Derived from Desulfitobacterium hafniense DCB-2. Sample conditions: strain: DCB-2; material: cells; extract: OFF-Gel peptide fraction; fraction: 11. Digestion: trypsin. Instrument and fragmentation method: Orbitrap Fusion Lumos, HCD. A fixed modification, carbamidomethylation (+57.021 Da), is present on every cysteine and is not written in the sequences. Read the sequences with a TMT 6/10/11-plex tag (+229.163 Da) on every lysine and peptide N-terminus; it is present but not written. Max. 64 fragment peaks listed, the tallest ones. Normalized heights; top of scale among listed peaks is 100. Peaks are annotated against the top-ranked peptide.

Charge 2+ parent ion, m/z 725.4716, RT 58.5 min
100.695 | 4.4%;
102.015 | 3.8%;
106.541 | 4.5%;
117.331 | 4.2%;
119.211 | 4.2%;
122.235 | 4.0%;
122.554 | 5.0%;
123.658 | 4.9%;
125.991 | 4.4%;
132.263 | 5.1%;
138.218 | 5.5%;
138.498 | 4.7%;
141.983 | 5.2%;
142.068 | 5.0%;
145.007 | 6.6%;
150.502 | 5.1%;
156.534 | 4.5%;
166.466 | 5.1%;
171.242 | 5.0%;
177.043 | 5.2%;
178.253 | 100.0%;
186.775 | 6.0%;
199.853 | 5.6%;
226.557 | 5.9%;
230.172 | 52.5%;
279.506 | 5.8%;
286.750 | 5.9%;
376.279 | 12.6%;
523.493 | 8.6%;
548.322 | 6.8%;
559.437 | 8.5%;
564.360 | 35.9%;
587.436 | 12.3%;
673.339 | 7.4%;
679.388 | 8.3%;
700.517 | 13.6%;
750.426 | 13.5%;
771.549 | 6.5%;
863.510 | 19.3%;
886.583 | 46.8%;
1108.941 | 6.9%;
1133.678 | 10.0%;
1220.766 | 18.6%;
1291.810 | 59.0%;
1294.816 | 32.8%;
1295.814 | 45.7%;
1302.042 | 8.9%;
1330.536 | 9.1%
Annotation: whole tag at 230.172; y1 at 376.279; a1 at 559.437; y3 at 564.360; b1 at 587.436; y4 at 679.388; b2 at 700.517; y5 at 750.426; b3 at 771.549; y6 at 863.510; b4 at 886.583
Top hit: KLADSTK
ID confidence: very likely
Modified residues: only the fixed ones | Formula: C56[13C]12H119N12[15N]3O18 | Explained intensity: 34% | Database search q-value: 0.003 | Protein match: Methyl-accepting chemotaxis sensory transducer (Dhaf_2177, B8FSK0) | Residues: 218-224 | Species: Desulfitobacterium hafniense | Measured neutral mass: 1448.929 Da